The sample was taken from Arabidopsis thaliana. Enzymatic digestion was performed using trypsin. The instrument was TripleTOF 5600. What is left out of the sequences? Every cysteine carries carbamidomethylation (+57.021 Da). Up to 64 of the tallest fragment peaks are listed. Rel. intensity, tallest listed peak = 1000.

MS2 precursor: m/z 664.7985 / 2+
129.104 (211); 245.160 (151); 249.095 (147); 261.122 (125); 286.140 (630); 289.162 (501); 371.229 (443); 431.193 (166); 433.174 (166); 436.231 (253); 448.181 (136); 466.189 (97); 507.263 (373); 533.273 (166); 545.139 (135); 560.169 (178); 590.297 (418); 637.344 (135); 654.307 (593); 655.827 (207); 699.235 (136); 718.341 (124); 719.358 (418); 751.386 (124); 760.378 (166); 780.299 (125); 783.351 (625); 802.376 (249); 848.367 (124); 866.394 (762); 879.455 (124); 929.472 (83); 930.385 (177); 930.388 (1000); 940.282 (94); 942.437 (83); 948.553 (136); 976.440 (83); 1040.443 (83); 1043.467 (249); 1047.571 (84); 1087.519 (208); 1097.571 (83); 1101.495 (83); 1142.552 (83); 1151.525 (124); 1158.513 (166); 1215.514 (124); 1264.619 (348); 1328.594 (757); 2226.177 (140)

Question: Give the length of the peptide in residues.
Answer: Residue count: 12.

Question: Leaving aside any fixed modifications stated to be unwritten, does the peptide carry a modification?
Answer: Yes, it bears oxidation on M5 and oxidation on M7.

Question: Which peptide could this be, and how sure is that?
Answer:
#1 LGDIM[Oxidation]EM[Oxidation]AFGGR: 99%

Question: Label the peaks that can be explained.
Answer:
289.162  y3
436.231  y4
507.263  y5
654.307  y6
783.351  y7
930.385  y8
1043.467  y9
1215.514  y11
286.140  b3
1040.443  b9
1151.525  y11-CH4SO
976.440  b9-CH4SO
1328.594  p
433.174  int GDIM[Oxidation]

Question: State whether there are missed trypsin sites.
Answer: No missed sites.

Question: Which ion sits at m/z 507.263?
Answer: The identity of the m/z 507.263 peak is y5: the last 5 residues (AFGGR), charge 1+.